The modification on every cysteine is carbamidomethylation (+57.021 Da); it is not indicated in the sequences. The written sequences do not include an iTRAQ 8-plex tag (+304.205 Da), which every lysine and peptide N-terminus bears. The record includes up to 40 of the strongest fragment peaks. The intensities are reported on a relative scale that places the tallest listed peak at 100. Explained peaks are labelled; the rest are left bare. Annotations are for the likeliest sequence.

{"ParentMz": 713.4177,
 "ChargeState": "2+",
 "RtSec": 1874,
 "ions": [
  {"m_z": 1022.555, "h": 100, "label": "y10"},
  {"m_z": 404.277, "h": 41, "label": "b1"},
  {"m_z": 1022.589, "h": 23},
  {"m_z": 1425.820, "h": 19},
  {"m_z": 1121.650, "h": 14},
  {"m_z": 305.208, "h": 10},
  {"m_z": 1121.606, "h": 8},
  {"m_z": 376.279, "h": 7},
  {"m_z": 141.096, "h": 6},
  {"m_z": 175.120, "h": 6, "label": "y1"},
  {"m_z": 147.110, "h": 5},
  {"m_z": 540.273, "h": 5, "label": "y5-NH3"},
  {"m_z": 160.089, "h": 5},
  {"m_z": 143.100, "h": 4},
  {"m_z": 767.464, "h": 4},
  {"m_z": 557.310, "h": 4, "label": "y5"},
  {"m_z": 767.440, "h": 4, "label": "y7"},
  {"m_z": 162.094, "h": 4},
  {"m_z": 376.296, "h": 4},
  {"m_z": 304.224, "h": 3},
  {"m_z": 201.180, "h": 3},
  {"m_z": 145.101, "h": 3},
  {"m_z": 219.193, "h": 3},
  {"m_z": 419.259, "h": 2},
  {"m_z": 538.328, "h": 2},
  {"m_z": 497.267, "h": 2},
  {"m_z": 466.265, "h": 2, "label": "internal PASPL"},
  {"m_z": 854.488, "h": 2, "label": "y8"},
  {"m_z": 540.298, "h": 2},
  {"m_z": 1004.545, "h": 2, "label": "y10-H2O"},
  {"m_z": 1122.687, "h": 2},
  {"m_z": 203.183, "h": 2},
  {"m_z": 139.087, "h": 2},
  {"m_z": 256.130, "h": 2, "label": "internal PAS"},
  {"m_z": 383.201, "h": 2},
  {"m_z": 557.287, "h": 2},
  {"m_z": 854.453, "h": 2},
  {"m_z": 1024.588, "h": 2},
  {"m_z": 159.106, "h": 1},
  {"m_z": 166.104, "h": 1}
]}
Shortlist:
1) VPASPLPGLDR: 98%
Modified residues: only the fixed ones; Molecular formula: C57[13C]7H108N17[15N]O18; Theoretical neutral mass: 1424.8294 Da; Mass error: -6.0 ppm; Bonds covered: 5 of 10; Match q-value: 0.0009; Taxon: Mus musculus; Precursor neutral mass: 1424.821 Da; Order not fixed by the main ion series: P2-A3, P5-L6, P7-D10

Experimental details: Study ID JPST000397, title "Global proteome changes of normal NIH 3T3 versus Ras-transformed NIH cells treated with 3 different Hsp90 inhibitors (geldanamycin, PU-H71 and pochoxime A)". This one is from Mus musculus. Sample details: material: cultured fibroblast cells; time: 24 h treatment; medium: DMEM with 10% fetal bovine serum; mixed in run: normal NIH-3T3 and Ras-transformed NIH-3T3 cells treated with vehicle (DMSO), geldanamycin, PU-H71 or pochoxime A. Protease used: trypsin. Instrument: TripleTOF 5600.